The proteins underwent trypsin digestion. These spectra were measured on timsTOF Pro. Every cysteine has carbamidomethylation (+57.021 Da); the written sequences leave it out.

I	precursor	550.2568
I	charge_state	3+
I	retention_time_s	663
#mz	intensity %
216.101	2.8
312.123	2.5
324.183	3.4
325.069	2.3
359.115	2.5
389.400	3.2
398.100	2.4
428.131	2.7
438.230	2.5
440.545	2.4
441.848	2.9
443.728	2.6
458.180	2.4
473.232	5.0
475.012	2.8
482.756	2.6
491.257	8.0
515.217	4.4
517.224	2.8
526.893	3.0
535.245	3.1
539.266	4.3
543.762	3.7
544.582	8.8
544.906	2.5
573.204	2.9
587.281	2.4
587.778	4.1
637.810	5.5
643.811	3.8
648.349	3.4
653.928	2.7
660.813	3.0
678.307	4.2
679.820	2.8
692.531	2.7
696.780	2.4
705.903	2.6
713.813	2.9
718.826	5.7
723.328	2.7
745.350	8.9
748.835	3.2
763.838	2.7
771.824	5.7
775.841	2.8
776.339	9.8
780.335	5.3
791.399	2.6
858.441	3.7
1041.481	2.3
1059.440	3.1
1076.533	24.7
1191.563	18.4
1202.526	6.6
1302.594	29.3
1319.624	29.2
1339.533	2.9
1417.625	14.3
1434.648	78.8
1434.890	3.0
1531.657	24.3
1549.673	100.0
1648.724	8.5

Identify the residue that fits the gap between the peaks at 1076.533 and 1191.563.
The spacing of 115.030 matches aspartate (D), whose residue mass is 115.027.

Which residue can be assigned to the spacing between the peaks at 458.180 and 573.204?
The residue matching the gap of 115.024 is aspartate (D), residue mass 115.027.

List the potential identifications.
#1 VDDQDNSLDRTQSR | very strong

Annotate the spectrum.
312.123 [b3-H2O]; 324.183 [y5²⁺]; 359.115 [internal DDQ]; 438.230 [y7²⁺]; 440.545 [y11³⁺]; 458.180 [b4]; 473.232 [y8-NH3²⁺]; 491.257 [y4]; 544.582 [precursor-NH3³⁺]; 573.204 [b5]; 587.281 [y10-H2O²⁺]; 587.778 [y10-NH3²⁺]; 745.350 [y6-NH3]; 858.441 [y7-NH3]; 1076.533 [y9]; 1191.563 [y10]; 1302.594 [y11-NH3]; 1319.624 [y11]; 1417.625 [y12-NH3]; 1434.648 [y12]; 1531.657 [y13-H2O]; 1549.673 [y13]